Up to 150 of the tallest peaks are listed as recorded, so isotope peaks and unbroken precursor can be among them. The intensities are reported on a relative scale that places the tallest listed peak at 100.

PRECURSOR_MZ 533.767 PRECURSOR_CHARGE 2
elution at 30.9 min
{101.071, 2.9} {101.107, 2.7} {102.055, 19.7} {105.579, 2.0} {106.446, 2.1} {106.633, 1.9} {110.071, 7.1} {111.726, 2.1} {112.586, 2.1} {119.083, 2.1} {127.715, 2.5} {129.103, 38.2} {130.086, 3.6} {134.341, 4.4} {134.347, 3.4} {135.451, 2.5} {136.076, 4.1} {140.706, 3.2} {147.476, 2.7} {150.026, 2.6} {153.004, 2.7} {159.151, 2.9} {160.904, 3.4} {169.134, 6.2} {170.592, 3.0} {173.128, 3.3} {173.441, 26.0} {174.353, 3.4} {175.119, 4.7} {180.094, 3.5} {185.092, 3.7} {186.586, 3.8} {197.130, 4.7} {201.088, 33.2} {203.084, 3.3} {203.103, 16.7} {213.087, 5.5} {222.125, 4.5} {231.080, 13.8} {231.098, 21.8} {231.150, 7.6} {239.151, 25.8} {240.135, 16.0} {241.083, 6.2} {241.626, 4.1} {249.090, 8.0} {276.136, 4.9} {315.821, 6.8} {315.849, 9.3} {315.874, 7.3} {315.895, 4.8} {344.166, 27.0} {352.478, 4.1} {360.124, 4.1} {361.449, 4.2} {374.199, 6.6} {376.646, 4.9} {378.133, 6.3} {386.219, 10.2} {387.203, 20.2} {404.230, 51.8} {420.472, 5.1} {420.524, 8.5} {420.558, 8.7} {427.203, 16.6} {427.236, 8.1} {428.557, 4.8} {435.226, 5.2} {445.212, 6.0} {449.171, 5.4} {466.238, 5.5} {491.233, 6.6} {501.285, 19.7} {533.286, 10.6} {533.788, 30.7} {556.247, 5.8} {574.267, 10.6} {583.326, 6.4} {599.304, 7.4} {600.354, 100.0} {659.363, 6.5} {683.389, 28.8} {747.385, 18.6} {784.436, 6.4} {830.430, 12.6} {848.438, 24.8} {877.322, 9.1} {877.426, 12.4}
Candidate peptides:
* KQFPVM[Oxidation]TEA | 99%
Modified residues: oxidation on M6; Formula: C47H75N11O15S; Calculated monoisotopic mass: 1065.5165 Da; Matched intensity: 60%; From protein: Acyl-CoA dehydrogenase family member 10 (ACAD10, Q6JQN1); Order not fixed by the main ion series: K1-F3, E8-A9
Assigned peaks:
imm Q 101.07
a1 101.11
imm E 102.06
internal PV-CO 169.13
internal PV 197.13
y2-H2O 201.09
internal TE-CO 203.10
internal TE-H2O 213.09
internal M[Oxidation]T-H2O 231.08
internal TE 231.10
b2-H2O 239.15
b2-NH3 240.14
internal M[Oxidation]T 249.09
internal QF 276.14
internal PVM[Oxidation] 344.17
internal M[Oxidation]TE-H2O 360.12
b6²⁺ 374.20
internal M[Oxidation]TE 378.13
b3-H2O 386.22
b3-NH3 387.20
b3 404.23
internal PVM[Oxidation]T 445.21
y4-H2O 449.17
internal FPVM[Oxidation] 491.23
b4 501.29
b5-NH3 583.33
y6-CH4SO 599.30
b5 600.35
b6-CH4SO 683.39
b6 747.39
b7-CH4SO 784.44
b7-H2O 830.43
b7 848.44

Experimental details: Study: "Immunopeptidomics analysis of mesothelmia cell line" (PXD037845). Species sampled: Homo sapiens. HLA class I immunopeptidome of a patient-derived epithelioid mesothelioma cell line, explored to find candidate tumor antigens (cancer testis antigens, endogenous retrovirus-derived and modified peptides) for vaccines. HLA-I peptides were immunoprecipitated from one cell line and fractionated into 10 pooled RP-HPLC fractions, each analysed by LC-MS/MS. No enzymatic digestion preceded the measurement of these peptides. The experiment used Orbitrap Fusion as its mass spectrometer.